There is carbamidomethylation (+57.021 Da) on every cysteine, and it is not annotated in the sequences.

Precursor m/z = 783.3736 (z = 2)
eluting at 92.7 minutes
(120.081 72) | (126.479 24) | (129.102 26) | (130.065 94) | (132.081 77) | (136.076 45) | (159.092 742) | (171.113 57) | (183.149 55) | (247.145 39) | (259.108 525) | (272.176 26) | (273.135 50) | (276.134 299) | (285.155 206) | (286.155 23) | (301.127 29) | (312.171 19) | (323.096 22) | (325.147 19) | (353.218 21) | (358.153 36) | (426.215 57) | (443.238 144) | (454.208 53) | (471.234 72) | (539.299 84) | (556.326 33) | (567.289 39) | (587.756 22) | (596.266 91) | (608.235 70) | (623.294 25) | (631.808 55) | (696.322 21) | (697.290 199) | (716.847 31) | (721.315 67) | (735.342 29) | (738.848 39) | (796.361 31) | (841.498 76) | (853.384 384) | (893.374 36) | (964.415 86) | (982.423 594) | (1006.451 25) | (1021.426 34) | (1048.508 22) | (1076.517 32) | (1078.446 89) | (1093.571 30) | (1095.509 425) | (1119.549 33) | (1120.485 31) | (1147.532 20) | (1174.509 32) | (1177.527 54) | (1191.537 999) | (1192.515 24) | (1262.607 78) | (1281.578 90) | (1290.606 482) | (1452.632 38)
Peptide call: LGNWIEGVGQDVWA plus a sodium ion in place of a proton (+21.982 Da), site not determined
Estimated confidence: 0.90
Next best: -
Species: Sordaria macrospora
What each peak is: y2 (276.134), y6 (697.290), y7 (796.361), y8 (853.384), y9 (982.423), y10 (1095.509), y11 (1281.578), b2 (171.113), b3 (285.155), b4 (471.234), b11 (1191.537), b12 (1290.606), y9-18 (964.415), b4-17 (454.208), b5-17 (567.289), b11-17 (1174.509), a4 (443.238), a12 (1262.607), NW-28 internal (273.135), VW internal (286.155), NW internal (301.127), GQD(na) internal (323.096), GNW internal (358.153), imm(W) (159.092)

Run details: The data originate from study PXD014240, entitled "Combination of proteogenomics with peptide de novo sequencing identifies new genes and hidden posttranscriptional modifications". The sample is from Sordaria macrospora. Recorded for this sample: strain: R19027 (wild type); genotype: wild type; genome: PRJNA391581; material: mycelium; time: 7 days; medium: BMM liquid medium; method: trypsin digestion, pH 8. The digest was prepared with trypsin.